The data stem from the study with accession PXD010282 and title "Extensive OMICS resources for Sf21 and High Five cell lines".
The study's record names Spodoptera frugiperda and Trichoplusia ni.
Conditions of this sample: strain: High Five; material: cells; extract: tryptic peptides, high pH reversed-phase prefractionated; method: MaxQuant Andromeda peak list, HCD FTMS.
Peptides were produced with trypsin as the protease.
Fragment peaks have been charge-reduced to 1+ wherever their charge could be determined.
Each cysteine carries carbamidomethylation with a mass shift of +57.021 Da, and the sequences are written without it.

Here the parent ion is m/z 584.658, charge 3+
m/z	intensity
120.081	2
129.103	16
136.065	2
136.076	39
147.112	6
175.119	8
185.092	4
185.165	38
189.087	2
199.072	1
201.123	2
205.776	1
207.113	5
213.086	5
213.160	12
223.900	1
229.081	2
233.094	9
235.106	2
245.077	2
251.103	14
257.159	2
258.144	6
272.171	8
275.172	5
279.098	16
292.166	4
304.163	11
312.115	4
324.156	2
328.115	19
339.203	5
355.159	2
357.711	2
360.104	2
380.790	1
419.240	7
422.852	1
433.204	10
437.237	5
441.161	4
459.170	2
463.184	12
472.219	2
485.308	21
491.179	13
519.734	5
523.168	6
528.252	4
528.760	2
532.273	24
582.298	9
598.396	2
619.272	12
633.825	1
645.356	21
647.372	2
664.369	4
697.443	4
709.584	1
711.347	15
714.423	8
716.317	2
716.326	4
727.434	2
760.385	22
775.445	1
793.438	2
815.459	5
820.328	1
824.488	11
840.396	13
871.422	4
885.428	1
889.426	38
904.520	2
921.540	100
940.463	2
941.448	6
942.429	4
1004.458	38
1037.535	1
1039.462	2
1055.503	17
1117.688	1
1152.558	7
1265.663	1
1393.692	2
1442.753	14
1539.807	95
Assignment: VIPDDYKPPEIPIQK, confident
PTMs: none | Backbone bonds with an ion: 10 of 14 | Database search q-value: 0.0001
What each peak is: y8 = 921.54, y13 = 1539.81, Y immonium = 136.08, a2 = 185.17, y4 = 485.31, internal PDD = 328.12, internal DY = 279.10, y1-H2O = 129.10, internal DY-CO = 251.10, y12 = 1442.75, internal PDDY = 491.18, b2 = 213.16, internal PDDYK = 619.27, y7 = 824.49, y2-NH3 = 258.14, y1 = 147.11, internal PIQ = 339.20, internal PPEI = 437.24, y2 = 275.17, internal PD = 213.09, internal PD-CO = 185.09, internal YK = 292.17, internal PDDYKP = 716.33, y11^2 = 664.37, y5 = 598.40, internal PPE = 324.16, y8-NH3 = 904.52, y2-H2O = 257.16, internal PPEIPI = 647.37, y6 = 727.43